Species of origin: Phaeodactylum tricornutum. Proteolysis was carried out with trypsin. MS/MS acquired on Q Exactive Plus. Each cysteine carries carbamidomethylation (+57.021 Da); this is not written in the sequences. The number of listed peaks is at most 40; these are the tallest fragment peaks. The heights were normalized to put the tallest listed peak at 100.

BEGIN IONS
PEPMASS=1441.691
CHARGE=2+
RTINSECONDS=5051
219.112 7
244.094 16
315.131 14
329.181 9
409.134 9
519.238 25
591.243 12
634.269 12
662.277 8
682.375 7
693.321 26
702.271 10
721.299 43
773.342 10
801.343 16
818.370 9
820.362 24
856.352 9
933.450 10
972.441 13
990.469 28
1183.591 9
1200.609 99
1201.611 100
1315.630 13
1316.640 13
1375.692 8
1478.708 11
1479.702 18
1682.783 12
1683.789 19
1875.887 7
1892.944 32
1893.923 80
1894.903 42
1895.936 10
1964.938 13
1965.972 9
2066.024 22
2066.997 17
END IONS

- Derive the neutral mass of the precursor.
  That works out to 2881.367 Da: (m/z − 1.00728) × 2.

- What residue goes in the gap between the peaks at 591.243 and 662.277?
  The match is alanine (A): gap 71.034, residue mass 71.037.

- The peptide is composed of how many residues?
  28 residues long.

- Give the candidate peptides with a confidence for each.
  AFENEAGVTAPLGFYDPLGLVSDGDEAK
Estimated probability: 99%

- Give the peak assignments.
  519.238: y5
634.269: y6 +D
721.299: y7 +S
820.362: y8 +V
933.450: y9 +L
1315.630: y13
1478.708: y14 +Y
219.112: b2 +AF
591.243: b5 +ENE
662.277: b6 +A
818.370: b8 +GV
990.469: b10 +TA
1200.609: b12 +PL
1682.783: b16
1892.944: b18 +PL
329.181: y3-H2O
1183.591: y12-NH3
702.271: b7-NH3
801.343: b8-NH3
972.441: b10-H2O
1875.887: b18-NH3
244.094: internal-EN
315.131: internal-NEA
693.321: internal-PLGFYD
1201.611: b12 iso1
1316.640: y13 iso1
1479.702: y14 iso1
1683.789: b16 iso1